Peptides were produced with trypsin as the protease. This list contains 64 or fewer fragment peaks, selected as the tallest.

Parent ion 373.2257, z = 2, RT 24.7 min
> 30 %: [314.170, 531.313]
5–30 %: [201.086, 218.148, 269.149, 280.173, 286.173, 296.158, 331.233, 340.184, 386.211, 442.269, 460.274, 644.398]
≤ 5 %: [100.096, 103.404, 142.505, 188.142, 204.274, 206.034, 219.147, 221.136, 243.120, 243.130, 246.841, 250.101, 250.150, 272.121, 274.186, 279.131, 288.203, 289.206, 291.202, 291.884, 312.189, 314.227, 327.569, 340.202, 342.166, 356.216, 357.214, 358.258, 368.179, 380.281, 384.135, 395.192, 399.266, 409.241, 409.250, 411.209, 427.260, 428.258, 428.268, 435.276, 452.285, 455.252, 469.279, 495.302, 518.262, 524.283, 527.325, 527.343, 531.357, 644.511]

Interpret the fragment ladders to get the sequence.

The precursor at m/z 373.2257, charge 2+, has a neutral mass of 744.437 Da.

y series from the C-terminal end, starting value H2O + H+ (19.018):
y2 218.148: +199.130 = tentatively A + K, order unknown
y3 331.233: +113.085 = L/I
y4 460.274: +129.041 = E
y5 531.313: +71.039 = A
y6 644.398: +113.085 = L/I
Delta (MH+ - last y): 101.05 = T

These singly charged ions give only part of the sequence: TLAEL<gap 199.130>. Mass does not tell L from I, so L stands for either.

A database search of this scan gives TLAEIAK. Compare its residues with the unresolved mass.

199.130 = AK (calculated 199.132)
Its calculated mass is 744.438 Da, and the precursor gives 744.437.

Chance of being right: 95%
Peak labels: 531.313 y(5), 314.170 int LAE, 644.398 y(6), 460.274 y(4), 442.269 y(4)-H2O, 331.233 y(3), 201.086 int AE, 286.173 b(3), 218.148 y(2), 296.158 int LAE-H2O